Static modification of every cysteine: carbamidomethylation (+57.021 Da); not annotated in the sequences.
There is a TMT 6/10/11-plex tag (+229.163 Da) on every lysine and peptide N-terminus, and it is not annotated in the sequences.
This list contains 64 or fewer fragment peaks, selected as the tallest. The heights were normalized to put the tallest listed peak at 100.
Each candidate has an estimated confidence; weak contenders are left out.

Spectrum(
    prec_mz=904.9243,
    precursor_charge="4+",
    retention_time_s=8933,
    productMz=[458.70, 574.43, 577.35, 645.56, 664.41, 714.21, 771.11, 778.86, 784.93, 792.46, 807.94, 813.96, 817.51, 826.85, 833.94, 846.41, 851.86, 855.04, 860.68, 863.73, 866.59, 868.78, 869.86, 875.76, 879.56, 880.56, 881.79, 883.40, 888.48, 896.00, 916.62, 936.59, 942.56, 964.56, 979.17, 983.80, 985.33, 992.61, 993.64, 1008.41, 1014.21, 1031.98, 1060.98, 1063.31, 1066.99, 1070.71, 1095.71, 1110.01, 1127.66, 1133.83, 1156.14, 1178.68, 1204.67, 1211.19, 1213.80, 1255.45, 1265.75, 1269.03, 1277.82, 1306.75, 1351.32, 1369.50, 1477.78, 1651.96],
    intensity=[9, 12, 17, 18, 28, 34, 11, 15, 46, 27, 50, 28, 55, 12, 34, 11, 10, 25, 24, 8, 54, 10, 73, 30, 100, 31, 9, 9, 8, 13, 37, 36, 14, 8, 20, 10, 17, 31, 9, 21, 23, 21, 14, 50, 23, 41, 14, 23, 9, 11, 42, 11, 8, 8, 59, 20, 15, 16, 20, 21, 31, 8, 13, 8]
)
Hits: {"MNVAGDVFQN(deam)GESATHHNPDSWISQSASFPR": "90%"}
Modified residues: deamidation on N10
Elemental formula: C153[13C]4H231N44[15N]O52S
Calculated mass: 3615.6640 Da
Intensity explained: 56%
Backbone bonds with an ion: 18 of 30
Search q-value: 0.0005
From protein: Zinc finger MYM-type protein 2 (ZMYM2, Q9UBW7)
Neutral mass: 3615.668 Da
Order not fixed by the main ion series: M1-V3, G5-D6, S13-N18, P19-D20, A27-S28, F29-R31
Fragment annotation: 574.43 [b3], 577.35 [y5], 645.56 [b4], 664.41 [y6], 714.21 [b18(3+)], 771.11 [y21(3+)], 784.93 [b20(3+)], 792.46 [y7], 813.96 [b21(3+)], 817.51 [b6], 879.56 [y8], 880.56 [y8+i], 916.62 [b7], 942.56 [b24(3+)], 992.61 [y9], 993.64 [y9+i], 1063.31 [y19(2+)], 1066.99 [b28(3+)], 1070.71 [b18(2+)], 1127.66 [y20(2+)], 1156.14 [y21(2+)], 1178.68 [y10], 1204.67 [y22-H2O(2+)], 1211.19 [b21-H2O(2+)], 1213.80 [y22(2+)], 1265.75 [y11], 1277.82 [y23(2+)], 1306.75 [b10], 1351.32 [y24(2+)], 1369.50 [b23(2+)], 1477.78 [y13]

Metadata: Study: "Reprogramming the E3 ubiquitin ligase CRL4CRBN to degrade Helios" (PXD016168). The sample originates from Homo sapiens. Experimental condition: run type: fraction series; strain: Jurkat; material: cells; health: T-cell acute lymphoblastic leukemia cell line; time: 4 hours; tmt channels: vehicle (DMSO) x3, ALV1 1 µM, ALV2 1 µM; fraction: 18. Proteolysis was carried out with trypsin. The spectra come from Orbitrap Fusion Lumos, and fragmentation was by CID. Fragment masses are of low resolution, good to about 0.5 m/z.